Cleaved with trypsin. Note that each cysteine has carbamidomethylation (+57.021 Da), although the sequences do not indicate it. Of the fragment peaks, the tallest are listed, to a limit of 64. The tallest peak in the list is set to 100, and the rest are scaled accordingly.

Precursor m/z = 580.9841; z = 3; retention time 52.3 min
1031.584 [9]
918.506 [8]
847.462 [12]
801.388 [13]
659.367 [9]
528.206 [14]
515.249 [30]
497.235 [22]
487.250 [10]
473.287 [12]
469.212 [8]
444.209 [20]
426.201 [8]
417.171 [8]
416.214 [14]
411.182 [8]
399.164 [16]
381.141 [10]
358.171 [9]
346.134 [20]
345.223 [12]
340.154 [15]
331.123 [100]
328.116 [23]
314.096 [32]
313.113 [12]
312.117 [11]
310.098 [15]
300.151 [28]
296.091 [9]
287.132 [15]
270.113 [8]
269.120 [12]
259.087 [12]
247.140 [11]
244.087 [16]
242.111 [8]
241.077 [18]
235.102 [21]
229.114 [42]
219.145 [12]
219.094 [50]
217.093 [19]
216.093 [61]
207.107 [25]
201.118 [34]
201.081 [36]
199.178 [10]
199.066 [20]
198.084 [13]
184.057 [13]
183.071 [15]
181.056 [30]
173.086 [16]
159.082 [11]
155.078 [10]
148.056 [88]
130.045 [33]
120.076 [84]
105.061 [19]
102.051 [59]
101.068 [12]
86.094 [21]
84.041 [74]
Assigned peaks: Imm-L/I (86.094), b2-H2O (241.077), b2 (259.087), b3-H2O (340.154), b3 (358.171), y4 (416.214)
Proposed sequence: EEVIEIKAAARDPGSR
Estimated confidence: 30%
Other contenders: EEVLEIKAAARDPGSR - 30%